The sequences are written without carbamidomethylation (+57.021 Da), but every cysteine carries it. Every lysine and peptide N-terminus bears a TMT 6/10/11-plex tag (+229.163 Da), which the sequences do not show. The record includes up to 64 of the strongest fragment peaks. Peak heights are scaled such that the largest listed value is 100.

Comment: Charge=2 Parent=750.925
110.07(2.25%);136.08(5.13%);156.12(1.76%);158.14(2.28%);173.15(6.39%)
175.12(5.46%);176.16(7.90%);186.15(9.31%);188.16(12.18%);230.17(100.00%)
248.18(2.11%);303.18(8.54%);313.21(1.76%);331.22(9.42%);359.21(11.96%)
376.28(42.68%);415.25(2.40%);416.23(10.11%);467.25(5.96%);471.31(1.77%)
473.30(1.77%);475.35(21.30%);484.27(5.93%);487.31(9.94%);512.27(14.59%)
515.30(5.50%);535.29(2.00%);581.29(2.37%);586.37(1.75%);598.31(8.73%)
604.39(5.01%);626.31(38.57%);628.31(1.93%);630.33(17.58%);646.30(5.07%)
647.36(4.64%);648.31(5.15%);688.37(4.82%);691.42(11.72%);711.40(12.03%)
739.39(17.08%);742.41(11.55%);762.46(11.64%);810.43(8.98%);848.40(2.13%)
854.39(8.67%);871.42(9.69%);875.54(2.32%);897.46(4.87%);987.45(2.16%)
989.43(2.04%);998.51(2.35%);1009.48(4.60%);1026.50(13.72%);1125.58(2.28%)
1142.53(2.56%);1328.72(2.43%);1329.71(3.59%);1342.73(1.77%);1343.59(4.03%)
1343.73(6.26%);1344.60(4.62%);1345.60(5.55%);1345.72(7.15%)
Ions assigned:
* 376.28 = y1 +K
* 475.35 = y2 +V
* 604.39 = y3 +E
* 691.42 = y4 +S
* 762.46 = y5 +A
* 875.54 = y6 +L
* 512.27 = b3 +D[Dehydrated]AN
* 626.31 = b4 +N
* 739.39 = b5 +L
* 810.43 = b6 +A
* 897.46 = b7 +S
* 1026.50 = b8 +E
* 1125.58 = b9 +V
* 586.37 = y3-H2O
* 1009.48 = b8-NH3
* 484.27 = a3
* 598.31 = a4
* 711.40 = a5
* 998.51 = a8
* 742.41 = prec-NH3++
* 230.17 = cleaved tag
Putative peptide: D[Dehydrated]ANNLASEVK
Probability correct: 45%
Observed mass: 1499.835 Da

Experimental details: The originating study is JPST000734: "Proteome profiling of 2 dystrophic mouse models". The material is from Mus musculus. Sample details: strain: C57BL/6 background; material: tibialis anterior muscle; health: mixed: healthy and Duchenne muscular dystrophy models; time: 80 weeks of age; multiplexed genotypes: wild type, mdx, mdx52 (3 mice each); fraction: IEF fraction 35. The proteins had been digested by trypsin. Mass spectrometer: Q Exactive. Fragmentation method: HCD.